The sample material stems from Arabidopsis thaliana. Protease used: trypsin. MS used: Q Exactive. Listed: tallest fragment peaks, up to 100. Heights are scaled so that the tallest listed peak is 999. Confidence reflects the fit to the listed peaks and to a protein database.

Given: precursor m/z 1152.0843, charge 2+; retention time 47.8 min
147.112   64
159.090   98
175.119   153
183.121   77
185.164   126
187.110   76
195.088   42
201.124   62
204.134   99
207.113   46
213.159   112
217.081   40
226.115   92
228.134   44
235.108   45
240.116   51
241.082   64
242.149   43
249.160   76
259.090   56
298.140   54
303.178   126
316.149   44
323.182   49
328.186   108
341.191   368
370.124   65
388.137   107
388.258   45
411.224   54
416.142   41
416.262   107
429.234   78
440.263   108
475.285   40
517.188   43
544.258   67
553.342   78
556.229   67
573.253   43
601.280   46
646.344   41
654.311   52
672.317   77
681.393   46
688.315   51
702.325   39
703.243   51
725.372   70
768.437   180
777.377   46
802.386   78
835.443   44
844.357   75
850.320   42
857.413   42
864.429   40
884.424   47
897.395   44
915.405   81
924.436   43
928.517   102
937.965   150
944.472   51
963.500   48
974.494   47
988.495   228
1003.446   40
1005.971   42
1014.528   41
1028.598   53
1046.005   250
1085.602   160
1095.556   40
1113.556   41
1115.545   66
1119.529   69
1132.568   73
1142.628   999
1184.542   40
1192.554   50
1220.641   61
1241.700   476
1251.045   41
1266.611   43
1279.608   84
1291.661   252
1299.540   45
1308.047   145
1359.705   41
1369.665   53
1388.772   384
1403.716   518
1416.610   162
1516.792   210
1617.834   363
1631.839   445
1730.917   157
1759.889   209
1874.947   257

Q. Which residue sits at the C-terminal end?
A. K = lysine.

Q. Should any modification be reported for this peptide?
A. Yes. Modification(s): deamidation on N5.

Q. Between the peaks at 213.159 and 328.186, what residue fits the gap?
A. The spacing comes out at 115.027. That corresponds to aspartate (D), residue mass 115.027.

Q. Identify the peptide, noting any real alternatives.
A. LVDTN[Deamidated]GAGDAFVGGFLSQLVHGK
Posterior probability: 99%

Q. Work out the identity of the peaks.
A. y11 (1142.628) | y12 (1241.700) | y16 (1631.839) | y13 (1388.772) | y3 (341.191) | y19 (1874.947) | y21++ (1046.005) | y20++ (988.495) | y18 (1759.889) | y7 (768.437) | y10 (1085.602) | y19++ (937.965) | a2 (185.164) | b2 (213.159) | b3 (328.186) | y4 (440.263) | y2 (204.134) | b10 (915.405) | y5 (553.342) | b4 (429.234) | b7 (672.317) | y2-NH3 (187.110) | b9 (844.357) | b5 (544.258) | y1 (147.112) | LS internal (201.124) | b4-H2O (411.224) | VDT-H2O internal (298.140) | y9 (1028.598) | b7-H2O (654.311) | y3-H2O (323.182) | y6 (681.393) | b6 (601.280) | VDT internal (316.149) | b10-H2O (897.395) | QL internal (242.149) | HG internal (195.088) | DT internal (217.081) | y22++ (1095.556)

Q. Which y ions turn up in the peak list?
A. y1, y2, y3, y4, y5, y6, y7, y9, y10, y11, y12, y13, y16, y18, y19, y20, y21 and y22.

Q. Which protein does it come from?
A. Adenosine kinase 1 (ADK1, Q9SF85), residues 291 to 313; the same sequence is also encoded elsewhere (other genes: 2).

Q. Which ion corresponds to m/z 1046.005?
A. m/z 1046.005 is y21++: the last 21 residues (DTNGAGDAFVGGFLSQLVHGK), charge 2+.

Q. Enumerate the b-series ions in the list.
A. b2, b3, b4, b5, b6, b7, b9 and b10.